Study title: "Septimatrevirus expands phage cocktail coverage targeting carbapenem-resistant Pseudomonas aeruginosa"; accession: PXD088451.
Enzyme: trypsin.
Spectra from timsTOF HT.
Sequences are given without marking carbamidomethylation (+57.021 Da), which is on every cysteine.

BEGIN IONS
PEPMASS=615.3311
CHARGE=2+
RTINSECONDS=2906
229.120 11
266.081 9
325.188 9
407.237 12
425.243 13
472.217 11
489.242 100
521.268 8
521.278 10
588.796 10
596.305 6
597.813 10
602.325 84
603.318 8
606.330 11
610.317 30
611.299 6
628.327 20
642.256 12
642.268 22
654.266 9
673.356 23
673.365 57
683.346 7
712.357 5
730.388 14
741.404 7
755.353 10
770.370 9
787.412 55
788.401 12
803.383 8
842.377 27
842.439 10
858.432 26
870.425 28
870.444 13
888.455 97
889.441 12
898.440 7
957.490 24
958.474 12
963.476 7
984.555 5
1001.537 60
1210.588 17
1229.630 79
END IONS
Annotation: 489.242 [y4], 602.325 [y5 +L], 673.365 [y6 +A], 787.412 [y7 +N], 888.455 [y8 +T], 1001.537 [y9 +L], 229.120 [b2 +EV], 628.327 [b6], 741.404 [b7 +L], 472.217 [y4-NH3], 770.370 [y7-NH3], 870.444 [y8-H2O], 425.243 [b4-H2O], 610.317 [b6-H2O], 611.299 [b6-NH3], 606.330 [precursor-H2O^2+]
Likeliest peptide: EVLTNALGQER, secure
Formula: C51H88N16O19
Precursor error: +5.3 ppm
Bonds covered: 6 of 10
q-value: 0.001
Precursor neutral mass: 1228.648 Da